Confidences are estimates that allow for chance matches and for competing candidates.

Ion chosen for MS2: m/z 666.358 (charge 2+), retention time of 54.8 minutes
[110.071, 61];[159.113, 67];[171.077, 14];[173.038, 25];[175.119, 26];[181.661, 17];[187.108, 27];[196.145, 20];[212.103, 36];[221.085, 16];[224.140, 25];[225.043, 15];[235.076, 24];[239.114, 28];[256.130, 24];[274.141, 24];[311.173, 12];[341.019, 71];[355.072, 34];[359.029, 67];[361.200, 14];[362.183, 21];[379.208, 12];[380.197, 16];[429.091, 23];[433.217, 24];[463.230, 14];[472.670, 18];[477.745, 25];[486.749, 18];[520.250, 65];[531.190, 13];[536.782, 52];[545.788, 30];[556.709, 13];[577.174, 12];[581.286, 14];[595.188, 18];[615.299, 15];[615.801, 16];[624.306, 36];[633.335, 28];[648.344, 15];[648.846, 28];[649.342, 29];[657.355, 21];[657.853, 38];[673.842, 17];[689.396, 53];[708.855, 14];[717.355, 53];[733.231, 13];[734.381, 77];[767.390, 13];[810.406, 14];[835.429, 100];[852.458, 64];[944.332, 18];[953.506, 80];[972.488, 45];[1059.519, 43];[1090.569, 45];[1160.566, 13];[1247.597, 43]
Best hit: QLHTYGASVLSR [fairly confident, 90%]
Mods: none | Molecular formula: C58H94N18O18 | Calculated monoisotopic mass: 1330.6993 Da | Matched intensity: 33% | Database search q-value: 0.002 | Protein: Conserved protein (Rv2406c, P71737) | Taxon: Mycobacterium tuberculosis | Neutral mass: 1330.701 Da | Stretches of unproven order: Q1-L2, G6-S11
Peak assignments:
[110.071, 61] imm. H;[159.113, 67] unknown;[171.077, 14] unknown;[173.038, 25] unknown;[175.119, 26] y1;[181.661, 17] unknown;[187.108, 27] unknown;[196.145, 20] unknown;[212.103, 36] unknown;[221.085, 16] unknown;[224.140, 25] b2-H2O;[225.043, 15] unknown;[235.076, 24] unknown;[239.114, 28] unknown;[256.130, 24] unknown;[274.141, 24] unknown;[311.173, 12] unknown;[341.019, 71] unknown;[355.072, 34] unknown;[359.029, 67] unknown;[361.200, 14] b3-H2O;[362.183, 21] b3-NH3;[379.208, 12] b3;[380.197, 16] unknown;[429.091, 23] unknown;[433.217, 24] unknown;[463.230, 14] b4-NH3;[472.670, 18] unknown;[477.745, 25] unknown;[486.749, 18] unknown;[520.250, 65] unknown;[531.190, 13] unknown;[536.782, 52] y10-H2O++;[545.788, 30] y10++;[556.709, 13] unknown;[577.174, 12] unknown;[581.286, 14] unknown;[595.188, 18] unknown;[615.299, 15] unknown;[615.801, 16] unknown;[624.306, 36] unknown;[633.335, 28] unknown;[648.344, 15] unknown;[648.846, 28] unknown;[649.342, 29] unknown;[657.355, 21] precursor-H2O++;[657.853, 38] precursor-NH3++;[673.842, 17] unknown;[689.396, 53] y7;[708.855, 14] unknown;[717.355, 53] unknown;[733.231, 13] unknown;[734.381, 77] unknown;[767.390, 13] unknown;[810.406, 14] unknown;[835.429, 100] y8-NH3;[852.458, 64] y8;[944.332, 18] unknown;[953.506, 80] y9;[972.488, 45] unknown;[1059.519, 43] unknown;[1090.569, 45] y10;[1160.566, 13] unknown;[1247.597, 43] unknown

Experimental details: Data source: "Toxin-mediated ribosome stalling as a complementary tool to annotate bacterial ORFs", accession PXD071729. This sample is of Mycobacterium tuberculosis H37Rv origin. Protease used: trypsin. Data acquired on Orbitrap Eclipse.